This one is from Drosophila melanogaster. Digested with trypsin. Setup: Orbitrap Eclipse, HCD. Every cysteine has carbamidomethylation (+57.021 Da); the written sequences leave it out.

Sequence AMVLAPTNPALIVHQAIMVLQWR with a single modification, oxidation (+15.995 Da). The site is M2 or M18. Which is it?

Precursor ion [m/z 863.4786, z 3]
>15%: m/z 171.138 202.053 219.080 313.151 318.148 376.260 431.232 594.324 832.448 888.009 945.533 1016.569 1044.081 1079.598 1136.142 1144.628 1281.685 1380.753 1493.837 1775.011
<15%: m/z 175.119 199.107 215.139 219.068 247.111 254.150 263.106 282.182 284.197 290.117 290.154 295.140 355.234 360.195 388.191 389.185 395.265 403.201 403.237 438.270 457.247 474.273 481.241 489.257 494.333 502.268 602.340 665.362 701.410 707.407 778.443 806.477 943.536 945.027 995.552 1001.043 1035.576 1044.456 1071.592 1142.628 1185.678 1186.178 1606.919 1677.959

Modification at M2 explains b2 at 219.080, b3 at 318.148 and y18(2+) at 1044.081; modification at M18 does not. The modified site is M2, giving AM[+15.9949]VLAPTNPALIVHQAIMVLQWR.

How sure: 99%
Ion assignments:
175.119	y1
199.107	int(PT)
219.080	b2
247.111	int(M[+15.9949]V)
254.150	b3-64
282.182	int(LAP)
284.197	int(VLA)
290.154	a3
295.140	int(PTN-18)
313.151	int(PTN)
318.148	b3
360.195	int(M[+15.9949]VL)
395.265	int(PALI)
403.237	a4
431.232	b4
438.270	b5-64
474.273	a5
481.241	int(PTNPA)
489.257	y3
494.333	int(PALIV)
502.268	b5
594.324	int(PTNPAL)
602.340	y4
701.410	y5
832.448	y6
888.009	y15(2+)
945.027	y16(2+)
945.533	y7
995.552	y17(2+)
1016.569	y8
1035.576	y18-17(2+)
1044.081	y18(2+)
1079.598	y19(2+)
1136.142	y20(2+)
1144.628	y9
1185.678	y21(2+)
1186.178	y21(2+) iso1
1281.685	y10
1380.753	y11
1493.837	y12
1606.919	y13
1677.959	y14
1775.011	y15